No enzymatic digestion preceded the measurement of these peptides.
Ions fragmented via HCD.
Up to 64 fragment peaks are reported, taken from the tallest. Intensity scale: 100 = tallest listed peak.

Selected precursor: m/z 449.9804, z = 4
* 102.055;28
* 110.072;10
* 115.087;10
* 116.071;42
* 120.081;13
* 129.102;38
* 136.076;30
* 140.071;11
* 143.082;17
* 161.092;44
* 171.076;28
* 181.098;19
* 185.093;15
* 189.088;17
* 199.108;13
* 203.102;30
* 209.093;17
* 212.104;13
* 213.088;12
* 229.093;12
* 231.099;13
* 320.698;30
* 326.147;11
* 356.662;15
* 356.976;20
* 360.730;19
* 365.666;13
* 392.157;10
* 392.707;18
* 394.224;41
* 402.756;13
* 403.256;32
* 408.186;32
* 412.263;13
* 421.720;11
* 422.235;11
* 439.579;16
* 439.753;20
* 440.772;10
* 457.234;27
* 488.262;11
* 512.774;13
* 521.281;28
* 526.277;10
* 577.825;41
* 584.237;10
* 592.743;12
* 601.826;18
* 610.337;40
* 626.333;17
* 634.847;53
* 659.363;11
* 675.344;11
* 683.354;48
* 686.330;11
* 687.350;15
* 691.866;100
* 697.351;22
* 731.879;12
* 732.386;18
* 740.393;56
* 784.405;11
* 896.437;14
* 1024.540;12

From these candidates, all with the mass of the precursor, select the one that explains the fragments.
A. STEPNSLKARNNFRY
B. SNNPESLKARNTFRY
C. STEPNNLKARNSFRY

Option C.

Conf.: near certain
What each peak is: 686.330 (y5); 421.720 (y6++); 457.234 (y7++); 521.281 (y8++); 577.825 (y9++); 634.847 (y10++); 691.866 (y11++); 740.393 (y12++); 189.088 (b2); 896.437 (y7-NH3); 1024.540 (y8-NH3); 512.774 (y8-NH3++); 626.333 (y10-NH3++); 683.354 (y11-NH3++); 731.879 (y12-NH3++); 171.076 (b2-H2O); 161.092 (a2); 203.102 (int. TE-CO); 212.104 (int. PN); 213.088 (int. TE-H2O); 229.093 (int. NN); 231.099 (int. TE); 326.147 (int. PNN); 102.055 (imm. E); 120.081 (imm. F); 136.076 (imm. Y); 732.386 (y12-NH3++ M+1)